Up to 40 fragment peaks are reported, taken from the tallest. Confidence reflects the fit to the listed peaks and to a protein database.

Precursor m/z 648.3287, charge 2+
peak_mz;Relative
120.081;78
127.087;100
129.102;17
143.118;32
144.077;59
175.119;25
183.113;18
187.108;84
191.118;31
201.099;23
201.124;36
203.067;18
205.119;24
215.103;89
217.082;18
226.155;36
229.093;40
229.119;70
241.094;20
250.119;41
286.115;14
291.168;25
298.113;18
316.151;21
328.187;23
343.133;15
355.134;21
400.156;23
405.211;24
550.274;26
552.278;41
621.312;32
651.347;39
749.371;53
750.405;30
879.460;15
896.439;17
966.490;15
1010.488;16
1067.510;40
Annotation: -
Sequences that fit: unknown

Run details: The sample was obtained from Homo sapiens. The study evaluates tape stripping of the stratum corneum as a non-invasive way to profile the skin proteome in actinic keratosis. Tape strips from lesional and normal skin of five patients were analysed by label-free LC-MS/MS, each in two technical replicate injections. Recorded for this sample: material: skin stratum corneum (tape strip); clinical group: normal skin. Protein cleavage by trypsin. Instrument: Q Exactive, HCD.